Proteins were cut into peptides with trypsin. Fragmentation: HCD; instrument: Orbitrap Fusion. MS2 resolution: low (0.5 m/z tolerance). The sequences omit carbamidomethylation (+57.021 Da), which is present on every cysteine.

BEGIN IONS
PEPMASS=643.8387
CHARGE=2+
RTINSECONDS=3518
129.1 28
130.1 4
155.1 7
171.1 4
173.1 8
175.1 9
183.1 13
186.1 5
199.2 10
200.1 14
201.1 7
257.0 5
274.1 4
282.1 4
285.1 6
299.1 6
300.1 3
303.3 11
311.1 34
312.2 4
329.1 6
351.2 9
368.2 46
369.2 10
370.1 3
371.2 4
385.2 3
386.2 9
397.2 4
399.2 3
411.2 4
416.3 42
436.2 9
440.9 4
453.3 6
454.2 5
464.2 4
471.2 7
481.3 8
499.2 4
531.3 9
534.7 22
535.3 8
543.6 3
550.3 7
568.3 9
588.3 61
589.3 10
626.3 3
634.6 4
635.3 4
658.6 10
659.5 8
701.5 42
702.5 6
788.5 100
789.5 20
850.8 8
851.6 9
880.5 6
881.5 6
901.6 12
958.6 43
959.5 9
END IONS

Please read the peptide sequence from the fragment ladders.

Precursor m/z 643.8387 at 2+ works out to 1285.663 Da neutral mass.

y series, reading in from the C-terminus, initial value water plus a proton (19.018):
y1 175.1: +156.1 = R
y 303.3: +128.2 = tentatively K/Q, or A + G, order unknown
y 416.3: +113.0 = L/I
y 531.3: +115.0 = D
y 588.3: +57.0 = G
y 701.5: +113.2 = L/I
y 788.5: +87.0 = S
y 901.6: +113.1 = L/I
y 958.6: +57.0 = G
Step from the last y ion to MH+: 328.1 = a gap, left open

b series, N-terminal end first, starting from the mass of a proton (1.007):
b 329.1: +328.1 = a gap, left open
b 386.2: +57.1 = G
b 499.2: +113.0 = L/I

From these steps alone: {328.1}GLSLGDL{128.2}R. Mass does not tell L from I, so L stands for either.

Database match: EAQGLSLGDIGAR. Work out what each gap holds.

Gap 328.1 -> EAQ (328.138)
Gap 128.2 -> GA (128.059)
Its calculated mass is 1285.663 Da, and the precursor gives 1285.663.

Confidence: 99%
Fragment ions: [(788.5, "y8+"), (588.3, "y6+"), (368.2, "b4-H2O+"), (958.6, "y10+"), (416.3, "y4+"), (701.5, "y7+"), (311.1, "b3-H2O+"), (789.5, "y8+ isotope"), (183.1, "b2-H2O+"), (901.6, "y9+"), (303.3, "y3+"), (589.3, "y6+ isotope"), (386.2, "b4+"), (568.3, "b6-H2O+"), (531.3, "y5+"), (175.1, "y1+"), (351.2, "y7++"), (959.5, "y10+ isotope"), (481.3, "b5-H2O+"), (173.1, "a2+"), (329.1, "b3+"), (702.5, "y7+ isotope"), (499.2, "b5+")]